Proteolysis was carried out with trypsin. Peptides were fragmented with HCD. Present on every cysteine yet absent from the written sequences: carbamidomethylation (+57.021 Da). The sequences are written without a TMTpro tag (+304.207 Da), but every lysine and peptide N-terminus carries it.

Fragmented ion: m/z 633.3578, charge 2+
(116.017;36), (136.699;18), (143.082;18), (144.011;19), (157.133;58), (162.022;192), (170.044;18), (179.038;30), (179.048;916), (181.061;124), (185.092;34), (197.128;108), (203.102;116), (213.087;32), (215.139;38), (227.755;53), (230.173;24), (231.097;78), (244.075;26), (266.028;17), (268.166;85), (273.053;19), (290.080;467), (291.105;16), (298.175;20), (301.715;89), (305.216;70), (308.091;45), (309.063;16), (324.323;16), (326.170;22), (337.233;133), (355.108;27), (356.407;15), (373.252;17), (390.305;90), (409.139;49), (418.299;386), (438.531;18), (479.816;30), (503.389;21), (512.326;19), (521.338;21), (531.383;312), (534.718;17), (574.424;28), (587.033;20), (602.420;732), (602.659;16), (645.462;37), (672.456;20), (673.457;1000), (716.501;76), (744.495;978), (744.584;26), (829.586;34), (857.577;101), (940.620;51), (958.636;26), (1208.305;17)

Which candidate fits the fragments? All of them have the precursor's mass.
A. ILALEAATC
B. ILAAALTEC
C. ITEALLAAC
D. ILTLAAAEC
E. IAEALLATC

ILAAALTEC, option B.

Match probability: 99%
Interpreted peaks:
y1: 179.048
y2: 308.091
y3: 409.139
b1: 418.299
b2: 531.383
b3: 602.420
b4: 673.457
b5: 744.495
b6: 857.577
y2-H2O: 290.080
b7-H2O: 940.620
a1: 390.305
a2: 503.389
a3: 574.424
a4: 645.462
a5: 716.501
a6: 829.586
AA internal: 143.082
LT-H2O internal: 197.128
TE-CO internal: 203.102
TE-H2O internal: 213.087
LT internal: 215.139
TE internal: 231.097
tag ion: 305.216